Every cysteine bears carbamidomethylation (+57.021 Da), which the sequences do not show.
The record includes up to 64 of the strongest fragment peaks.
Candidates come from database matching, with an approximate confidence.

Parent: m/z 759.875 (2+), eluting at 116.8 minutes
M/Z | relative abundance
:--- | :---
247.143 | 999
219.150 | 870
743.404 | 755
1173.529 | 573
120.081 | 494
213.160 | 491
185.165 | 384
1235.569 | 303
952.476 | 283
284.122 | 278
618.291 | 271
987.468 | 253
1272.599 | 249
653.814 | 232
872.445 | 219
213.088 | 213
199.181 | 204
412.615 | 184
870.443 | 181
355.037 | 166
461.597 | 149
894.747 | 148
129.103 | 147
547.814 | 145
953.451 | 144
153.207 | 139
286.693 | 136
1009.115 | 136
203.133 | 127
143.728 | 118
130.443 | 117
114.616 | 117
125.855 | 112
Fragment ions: 120.081 is imm F, 219.150 is a(2), 247.143 is b(2), 284.122 is internal PAD, 743.404 is y(7), 872.445 is y(8), 987.468 is y(9), 1173.529 is y(11), 1272.599 is y(12)
Top hit: VFVGEDEPADSVVR
Assignment confidence: 0.90
Mods: none
Monoisotopic mass: 1517.7362 Da
Explained intensity: 50%
Cleavages seen: 5 of 13
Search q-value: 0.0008
Measured neutral mass: 1517.735 Da
Termini: one end was not made by the enzyme
Order taken from the database: V1-F2, G4-E5, P8-R14

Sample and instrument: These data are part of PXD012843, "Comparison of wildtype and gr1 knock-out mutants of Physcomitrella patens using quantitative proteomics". In terms of species, the sample is from Physcomitrium patens. Sample conditions: material: protonema; treatment: high light; time: 1 h; mixed genotypes: wild type background (plastid roGFP2 sensor line) and gr1 knockout. Peptides were produced with trypsin as the protease. The instrument in this experiment was Q Exactive; ions were fragmented by HCD.